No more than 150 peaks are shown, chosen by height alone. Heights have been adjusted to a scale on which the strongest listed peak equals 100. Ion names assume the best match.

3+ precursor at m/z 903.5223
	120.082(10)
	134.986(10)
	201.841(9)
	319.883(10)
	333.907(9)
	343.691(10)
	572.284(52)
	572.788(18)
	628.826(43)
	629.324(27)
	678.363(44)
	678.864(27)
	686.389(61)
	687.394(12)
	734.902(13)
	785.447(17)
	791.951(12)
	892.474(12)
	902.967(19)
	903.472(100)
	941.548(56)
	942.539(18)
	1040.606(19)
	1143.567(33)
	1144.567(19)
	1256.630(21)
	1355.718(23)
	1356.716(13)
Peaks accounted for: 343.691 (y7(2+)), 572.284 (b11(2+)), 572.788 (b11(2+) M+1), 628.826 (b12(2+)), 629.324 (b12(2+) M+1), 678.363 (b13(2+)), 678.864 (b13(2+) M+1), 686.389 (y7), 687.394 (y7 M+1), 734.902 (b14(2+)), 785.447 (y8), 941.548 (y10), 1040.606 (y11), 1143.567 (b11), 1144.567 (b11 M+1), 1256.630 (b12), 1355.718 (b13), 1356.716 (b13 M+1)
Possible peptides:
- VVTDKGEVEADLVILSVGVVPNSGLAK [90%]
Modifications: none
Error: +16.3 ppm
Cleavages seen: 8 of 26
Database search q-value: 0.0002
Observed mass: 2707.545 Da
Residues whose order the peaks leave open: V1-D11, L15-S16, G18-V19, P21-K27

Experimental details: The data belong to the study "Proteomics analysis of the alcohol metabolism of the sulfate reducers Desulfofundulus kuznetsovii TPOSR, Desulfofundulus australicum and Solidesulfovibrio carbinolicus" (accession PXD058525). Protein digestion was performed with trypsin. MS/MS on Orbitrap Exploris 480, fragmentation by HCD.